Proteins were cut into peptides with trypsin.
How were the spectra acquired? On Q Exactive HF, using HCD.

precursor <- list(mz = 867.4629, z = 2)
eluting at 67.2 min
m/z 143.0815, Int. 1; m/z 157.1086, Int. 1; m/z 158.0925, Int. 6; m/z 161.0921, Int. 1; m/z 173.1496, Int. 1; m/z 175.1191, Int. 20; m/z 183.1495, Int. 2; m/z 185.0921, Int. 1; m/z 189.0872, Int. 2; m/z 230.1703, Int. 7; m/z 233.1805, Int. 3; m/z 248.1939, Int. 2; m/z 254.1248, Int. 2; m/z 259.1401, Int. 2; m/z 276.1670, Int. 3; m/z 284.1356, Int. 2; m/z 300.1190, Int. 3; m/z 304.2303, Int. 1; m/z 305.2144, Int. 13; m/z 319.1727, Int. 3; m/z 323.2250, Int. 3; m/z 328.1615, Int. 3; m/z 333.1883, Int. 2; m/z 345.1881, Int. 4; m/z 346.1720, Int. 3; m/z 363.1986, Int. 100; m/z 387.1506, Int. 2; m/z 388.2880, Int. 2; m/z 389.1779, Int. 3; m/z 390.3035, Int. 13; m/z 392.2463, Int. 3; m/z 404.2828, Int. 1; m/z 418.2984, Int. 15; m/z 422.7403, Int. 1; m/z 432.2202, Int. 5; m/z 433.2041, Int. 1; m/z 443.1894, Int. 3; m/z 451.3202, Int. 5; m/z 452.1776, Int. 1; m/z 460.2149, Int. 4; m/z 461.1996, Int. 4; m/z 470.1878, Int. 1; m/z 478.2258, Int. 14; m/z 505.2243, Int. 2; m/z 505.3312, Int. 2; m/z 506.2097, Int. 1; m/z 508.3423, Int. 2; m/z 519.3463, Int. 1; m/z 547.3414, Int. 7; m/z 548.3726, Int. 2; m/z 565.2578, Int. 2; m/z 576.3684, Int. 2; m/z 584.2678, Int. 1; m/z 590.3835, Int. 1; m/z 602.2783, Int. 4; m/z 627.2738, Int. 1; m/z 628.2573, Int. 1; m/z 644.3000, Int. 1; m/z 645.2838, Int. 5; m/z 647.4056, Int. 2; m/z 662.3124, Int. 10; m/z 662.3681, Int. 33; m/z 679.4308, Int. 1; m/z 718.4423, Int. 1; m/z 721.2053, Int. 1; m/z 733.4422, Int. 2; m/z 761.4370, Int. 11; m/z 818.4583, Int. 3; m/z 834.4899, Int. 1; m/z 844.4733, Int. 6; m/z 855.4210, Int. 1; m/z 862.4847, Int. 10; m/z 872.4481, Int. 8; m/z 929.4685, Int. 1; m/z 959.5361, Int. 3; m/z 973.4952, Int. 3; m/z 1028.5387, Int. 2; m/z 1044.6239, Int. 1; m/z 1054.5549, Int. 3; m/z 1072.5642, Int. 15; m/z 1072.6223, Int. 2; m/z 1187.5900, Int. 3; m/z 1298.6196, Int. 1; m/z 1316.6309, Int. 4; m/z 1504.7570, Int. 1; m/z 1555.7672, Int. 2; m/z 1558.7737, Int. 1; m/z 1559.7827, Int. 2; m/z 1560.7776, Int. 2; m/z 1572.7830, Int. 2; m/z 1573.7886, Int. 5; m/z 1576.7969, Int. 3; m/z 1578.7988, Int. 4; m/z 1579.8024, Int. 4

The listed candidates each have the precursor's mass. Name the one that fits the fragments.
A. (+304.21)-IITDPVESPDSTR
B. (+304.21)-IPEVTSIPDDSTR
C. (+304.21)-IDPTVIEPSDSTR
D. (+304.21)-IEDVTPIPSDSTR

(+304.21)-IEDVTPIPSDSTR, listed as D. The counts of b and y ions that match are 10 for A, 8 for B, 10 for C and 18 for D.

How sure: 99%
Ion assignments: y1-18 = 157.1086; y1-17 = 158.0925; int(ST-28) = 161.0921; y1 = 175.1191; int(PS) = 185.0921; int(ST) = 189.0872; y2-17 = 259.1401; y2 = 276.1670; int(PSD) = 300.1190; tag ion = 305.2144; y3-18 = 345.1881; y3-17 = 346.1720; y3 = 363.1986; int(PSDS) = 387.1506; a1 = 390.3035; b1 = 418.2984; y4-18 = 460.2149; y4-17 = 461.1996; y4 = 478.2258; a2 = 519.3463; b2 = 547.3414; y5 = 565.2578; y6-18 = 644.3000; y6-17 = 645.2838; y6 = 662.3124; b3 = 662.3681; a4 = 733.4422; b4 = 761.4370; a5 = 834.4899; b5-18 = 844.4733; y8-17 = 855.4210; b5 = 862.4847; y8 = 872.4481; b6 = 959.5361; y9 = 973.4952; a7 = 1044.6239; y10-18 = 1054.5549; y10 = 1072.5642; b7 = 1072.6223; y11 = 1187.5900; y12-18 = 1298.6196; y12 = 1316.6309
Apparently also in the isolation window: (+304.21)-SLAAAGYDVEK(+304.21) (2+, m/z 866.49): y1 = 451.3202; b2 = 505.3312; b3 = 576.3684; b4 = 647.4056; y3 = 679.4308; b5 = 718.4423